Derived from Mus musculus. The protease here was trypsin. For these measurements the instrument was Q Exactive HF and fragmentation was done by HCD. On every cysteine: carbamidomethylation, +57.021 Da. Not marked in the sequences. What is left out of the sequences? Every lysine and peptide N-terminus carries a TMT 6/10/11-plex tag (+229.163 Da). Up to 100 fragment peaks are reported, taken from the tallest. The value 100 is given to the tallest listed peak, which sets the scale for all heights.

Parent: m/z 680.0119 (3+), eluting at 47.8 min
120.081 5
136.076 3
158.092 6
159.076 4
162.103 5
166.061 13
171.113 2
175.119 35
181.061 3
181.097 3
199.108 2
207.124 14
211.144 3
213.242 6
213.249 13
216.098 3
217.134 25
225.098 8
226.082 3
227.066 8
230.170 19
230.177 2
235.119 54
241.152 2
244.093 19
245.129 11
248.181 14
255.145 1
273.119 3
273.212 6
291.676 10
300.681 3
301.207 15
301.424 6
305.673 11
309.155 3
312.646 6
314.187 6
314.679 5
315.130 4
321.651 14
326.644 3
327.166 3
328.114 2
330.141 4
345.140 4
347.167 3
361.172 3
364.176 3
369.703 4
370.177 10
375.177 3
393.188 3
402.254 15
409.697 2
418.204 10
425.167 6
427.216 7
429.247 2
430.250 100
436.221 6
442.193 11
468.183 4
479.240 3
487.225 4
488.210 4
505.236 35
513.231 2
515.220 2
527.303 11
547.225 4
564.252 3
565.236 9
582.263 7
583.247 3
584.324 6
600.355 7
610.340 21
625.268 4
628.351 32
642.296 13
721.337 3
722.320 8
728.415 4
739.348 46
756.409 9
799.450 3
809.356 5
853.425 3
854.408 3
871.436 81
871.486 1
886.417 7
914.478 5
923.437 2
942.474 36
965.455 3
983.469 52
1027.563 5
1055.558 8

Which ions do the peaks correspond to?
175.119 (y1), 347.167 (y3), 418.204 (y4), 505.236 (y5), 642.296 (y6), 321.651 (y6^2), 739.348 (y7), 370.177 (y7^2), 886.417 (y8), 983.469 (y9), 301.207 (b1), 430.250 (b2), 527.303 (b3), 628.351 (b4), 756.409 (b5), 871.436 (b6), 942.474 (b7), 1055.558 (b8), 158.092 (y1-NH3), 273.119 (y2-NH3), 330.141 (y3-NH3), 487.225 (y5-H2O), 488.210 (y5-NH3), 625.268 (y6-NH3), 312.646 (y6-H2O^2), 721.337 (y7-H2O), 722.320 (y7-NH3), 361.172 (y7-H2O^2), 965.455 (y9-H2O), 610.340 (b4-H2O), 853.425 (b6-H2O), 854.408 (b6-NH3), 273.212 (a1), 402.254 (a2), 600.355 (a4), 728.415 (a5), 914.478 (a7), 1027.563 (a8), 159.076 (int(SA)), 171.113 (int(PT-CO)), 181.097 (int(PT-H2O)), 199.108 (int(PT)), 207.124 (int(PH-CO)), 211.144 (int(LP)), 216.098 (int(SAG)), 217.134 (int(PF-CO)), 225.098 (int(HS)), 235.119 (int(PH)), 244.093 (int(QN(+0.98))), 245.129 (int(PF)), 309.155 (int(PTQ-H2O)), 315.130 (int(QN(+0.98)A)), 327.166 (int(PTQ)), 345.140 (int(TQN(+0.98))), 393.188 (int(PHSA)), 429.247 (int(ALPF)), 442.193 (int(PTQN(+0.98))), 479.240 (int(PFPH)), 513.231 (int(PTQN(+0.98)A)), 565.236 (int(PHSAGD)), 120.081 (imm F), 230.170 (intact tag)

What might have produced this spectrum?
AEPTQN(+0.98)ALPFPHSAGDR
Match confidence: 0.99

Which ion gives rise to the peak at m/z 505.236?
The peak at m/z 505.236 is y5: the last 5 residues (SAGDR), charge 1+.